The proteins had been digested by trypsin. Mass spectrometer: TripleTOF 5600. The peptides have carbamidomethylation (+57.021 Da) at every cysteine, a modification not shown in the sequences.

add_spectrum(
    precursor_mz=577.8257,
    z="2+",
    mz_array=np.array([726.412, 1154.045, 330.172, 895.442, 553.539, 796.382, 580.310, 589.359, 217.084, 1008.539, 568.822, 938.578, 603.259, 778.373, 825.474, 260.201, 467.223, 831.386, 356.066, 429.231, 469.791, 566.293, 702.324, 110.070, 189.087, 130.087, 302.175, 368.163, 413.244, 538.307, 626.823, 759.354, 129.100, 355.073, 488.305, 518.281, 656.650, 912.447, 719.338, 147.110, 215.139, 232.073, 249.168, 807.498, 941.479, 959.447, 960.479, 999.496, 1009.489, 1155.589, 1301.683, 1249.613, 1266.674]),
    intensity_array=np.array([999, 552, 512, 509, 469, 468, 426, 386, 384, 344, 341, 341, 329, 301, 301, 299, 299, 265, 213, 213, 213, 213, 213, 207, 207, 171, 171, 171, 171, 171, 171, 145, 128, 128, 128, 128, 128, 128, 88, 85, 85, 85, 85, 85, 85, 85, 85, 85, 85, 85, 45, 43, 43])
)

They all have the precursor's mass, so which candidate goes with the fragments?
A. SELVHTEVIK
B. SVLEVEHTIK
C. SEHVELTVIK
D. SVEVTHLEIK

SELVHTEVIK, labeled A. b and y ions matched: 15 for A, 5 for B, 7 for C and 3 for D.

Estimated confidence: 99%
Peak assignments: 110.070 (H immonium) | 130.087 (y1-NH3) | 189.087 (a2) | 217.084 (b2) | 260.201 (y2) | 302.175 (a3) | 330.172 (b3) | 413.244 (y7^2) | 429.231 (b4) | 467.223 (VHTE internal) | 469.791 (y8^2) | 488.305 (y4) | 566.293 (b5) | 568.822 (p-H2O^2) | 589.359 (y5) | 726.412 (y6) | 778.373 (b7-H2O) | 796.382 (b7) | 825.474 (y7) | 895.442 (b8) | 938.578 (y8) | 1008.539 (b9)